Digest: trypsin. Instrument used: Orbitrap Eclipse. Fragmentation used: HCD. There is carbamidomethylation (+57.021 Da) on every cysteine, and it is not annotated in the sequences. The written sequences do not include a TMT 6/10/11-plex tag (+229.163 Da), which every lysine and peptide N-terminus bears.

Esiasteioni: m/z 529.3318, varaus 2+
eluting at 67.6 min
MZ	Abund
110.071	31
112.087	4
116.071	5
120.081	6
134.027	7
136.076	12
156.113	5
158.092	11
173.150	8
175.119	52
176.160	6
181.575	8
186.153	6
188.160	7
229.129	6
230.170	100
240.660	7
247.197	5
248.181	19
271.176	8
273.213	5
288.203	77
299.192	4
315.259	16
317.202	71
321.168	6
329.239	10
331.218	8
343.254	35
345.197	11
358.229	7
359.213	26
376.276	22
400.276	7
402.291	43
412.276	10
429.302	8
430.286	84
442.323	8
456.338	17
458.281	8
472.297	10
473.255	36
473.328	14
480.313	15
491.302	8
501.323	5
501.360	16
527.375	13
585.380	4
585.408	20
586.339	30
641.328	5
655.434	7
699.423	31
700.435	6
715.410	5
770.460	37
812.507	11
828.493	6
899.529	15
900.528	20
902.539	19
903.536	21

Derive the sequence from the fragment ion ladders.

The precursor ion at m/z 529.3318 carries charge 2+, so its neutral mass is 1056.649 Da.

Take water plus a proton (19.018) as the start and read the y series from the C-terminus:
y1 175.119: +156.101 = R
y? 585.408: +410.289 = a gap (residues unknown)
y? 700.435: +115.027 = D
Whole peptide (MH+) minus the last y ion: 357.22 = Q with the terminal +229.16

b ladder, starting at 1.007 for a proton, read from the N-terminus:
b1 358.229: +357.222 = Q with the terminal +229.16
b2 473.255: +115.026 = D
b3 586.339: +113.084 = L/I
b4 699.423: +113.084 = L/I
b5 812.507: +113.084 = L/I
From the end of the b ladder to the whole peptide (MH+, less water): 227.14 = possibly A + R, or L/I + N, or Q + V

Joining the ladders at b 812.507 and y 175.119: 71.04 = A

Record: peptide QDILLAR, matched; mass 1056.649 Da, calculated. These steps cannot tell L from I.

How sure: 90%
Peak labels:
112.087: imm R-NH3
158.092: y1-NH3
175.119: y1
229.129: y2-NH3
230.170: cleaved tag
358.229: b1
473.255: b2
585.408: y5
586.339: b3
699.423: b4
700.435: y6
812.507: b5